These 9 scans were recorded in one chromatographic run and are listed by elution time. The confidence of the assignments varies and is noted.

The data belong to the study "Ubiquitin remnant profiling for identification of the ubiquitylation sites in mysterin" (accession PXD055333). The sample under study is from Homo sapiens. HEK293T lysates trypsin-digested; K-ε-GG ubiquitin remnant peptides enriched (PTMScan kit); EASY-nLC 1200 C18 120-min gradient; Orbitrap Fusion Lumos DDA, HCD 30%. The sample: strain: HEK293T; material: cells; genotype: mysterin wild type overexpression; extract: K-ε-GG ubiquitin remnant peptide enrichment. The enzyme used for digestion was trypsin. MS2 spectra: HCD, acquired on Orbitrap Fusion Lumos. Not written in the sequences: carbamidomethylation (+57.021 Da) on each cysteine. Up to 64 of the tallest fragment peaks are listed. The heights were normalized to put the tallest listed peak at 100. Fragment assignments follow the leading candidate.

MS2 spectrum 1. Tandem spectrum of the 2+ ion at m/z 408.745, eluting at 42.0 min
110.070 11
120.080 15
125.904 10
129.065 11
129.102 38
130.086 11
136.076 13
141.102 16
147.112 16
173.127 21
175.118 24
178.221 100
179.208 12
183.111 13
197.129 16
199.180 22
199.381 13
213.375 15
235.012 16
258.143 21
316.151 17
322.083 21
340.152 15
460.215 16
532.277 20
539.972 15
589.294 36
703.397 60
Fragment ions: none made
Matches: unidentified

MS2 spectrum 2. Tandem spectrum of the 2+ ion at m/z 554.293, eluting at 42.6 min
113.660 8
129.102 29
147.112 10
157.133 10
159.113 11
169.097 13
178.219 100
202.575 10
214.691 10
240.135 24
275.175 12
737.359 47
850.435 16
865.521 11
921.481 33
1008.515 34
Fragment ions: none made
Matches: no confident match

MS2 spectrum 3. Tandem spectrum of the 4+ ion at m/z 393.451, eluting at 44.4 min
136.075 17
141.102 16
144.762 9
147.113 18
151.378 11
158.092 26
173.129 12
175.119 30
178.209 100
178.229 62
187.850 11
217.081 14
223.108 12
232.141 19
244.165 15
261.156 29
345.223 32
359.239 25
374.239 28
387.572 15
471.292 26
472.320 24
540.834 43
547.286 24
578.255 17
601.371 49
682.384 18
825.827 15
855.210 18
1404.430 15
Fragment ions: {"y3": 345.223, "y1": 175.119, "y1-NH3": 158.092, "y5": 547.286, "y2": 232.141, "b5-H2O": 578.255, "b2": 217.081}
Matches:
1. ESLHEVSK(+114.04)SDLGR, 85%
Molecular formula: C64H107N21O25
Matched intensity: 22%

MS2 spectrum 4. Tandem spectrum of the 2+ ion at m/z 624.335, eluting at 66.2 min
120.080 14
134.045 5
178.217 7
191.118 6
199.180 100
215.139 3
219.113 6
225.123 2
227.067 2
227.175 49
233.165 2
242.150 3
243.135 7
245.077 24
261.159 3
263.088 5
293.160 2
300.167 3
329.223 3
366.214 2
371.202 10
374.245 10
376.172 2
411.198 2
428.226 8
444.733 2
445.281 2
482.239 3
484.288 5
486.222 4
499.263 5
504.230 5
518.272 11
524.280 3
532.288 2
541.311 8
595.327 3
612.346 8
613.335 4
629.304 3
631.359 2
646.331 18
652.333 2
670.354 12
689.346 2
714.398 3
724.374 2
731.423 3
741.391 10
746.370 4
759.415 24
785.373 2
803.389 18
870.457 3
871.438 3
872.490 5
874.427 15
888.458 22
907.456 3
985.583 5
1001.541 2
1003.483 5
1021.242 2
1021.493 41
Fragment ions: none made
Matches: not identified

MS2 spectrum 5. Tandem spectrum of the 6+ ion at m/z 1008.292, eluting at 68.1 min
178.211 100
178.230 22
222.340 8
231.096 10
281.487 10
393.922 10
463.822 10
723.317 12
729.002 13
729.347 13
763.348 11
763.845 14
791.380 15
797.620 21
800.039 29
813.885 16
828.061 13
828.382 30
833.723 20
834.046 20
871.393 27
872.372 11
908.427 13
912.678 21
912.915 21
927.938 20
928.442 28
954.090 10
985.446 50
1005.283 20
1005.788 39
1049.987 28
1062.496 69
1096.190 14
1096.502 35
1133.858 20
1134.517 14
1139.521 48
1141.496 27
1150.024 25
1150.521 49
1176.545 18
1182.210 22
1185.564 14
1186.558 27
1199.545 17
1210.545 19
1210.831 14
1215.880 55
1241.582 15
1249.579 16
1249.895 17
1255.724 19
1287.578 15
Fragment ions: none made
Matches: none found

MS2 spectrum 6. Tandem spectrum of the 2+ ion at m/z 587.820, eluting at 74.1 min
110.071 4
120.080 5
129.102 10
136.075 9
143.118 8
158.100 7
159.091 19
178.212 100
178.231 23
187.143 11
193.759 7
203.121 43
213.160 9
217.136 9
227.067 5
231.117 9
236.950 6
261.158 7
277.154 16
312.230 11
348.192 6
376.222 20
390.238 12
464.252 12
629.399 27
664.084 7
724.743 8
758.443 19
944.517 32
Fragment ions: none made
Matches: unknown

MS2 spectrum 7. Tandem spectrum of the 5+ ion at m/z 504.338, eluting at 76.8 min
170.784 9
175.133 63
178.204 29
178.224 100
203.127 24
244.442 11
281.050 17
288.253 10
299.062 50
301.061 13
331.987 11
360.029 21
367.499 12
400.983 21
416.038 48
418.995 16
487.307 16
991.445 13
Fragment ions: none made
Matches: no confident match

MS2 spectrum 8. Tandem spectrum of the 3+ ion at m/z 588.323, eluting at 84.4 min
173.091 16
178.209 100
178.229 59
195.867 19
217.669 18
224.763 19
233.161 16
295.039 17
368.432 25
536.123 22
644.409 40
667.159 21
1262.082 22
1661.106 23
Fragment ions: {"y5": 644.409, "b2": 173.091}
Matches:
1. TAMNVNDLFLAIAK(+114.04)K, 50%
2. TAMNVNDLFLAIAKK(+114.04), 5%

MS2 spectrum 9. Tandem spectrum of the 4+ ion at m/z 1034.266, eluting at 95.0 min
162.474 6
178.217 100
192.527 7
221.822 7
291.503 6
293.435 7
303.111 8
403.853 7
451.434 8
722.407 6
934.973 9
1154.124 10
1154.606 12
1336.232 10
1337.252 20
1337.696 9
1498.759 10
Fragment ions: {"y21^2+": 1154.124, "y17^2+": 934.973, "b3": 303.111}
Matches:
1. AACLPPGDHNALYVNSFPLLDPSDAPFPSLDSPGK(+114.04)AIR, 60%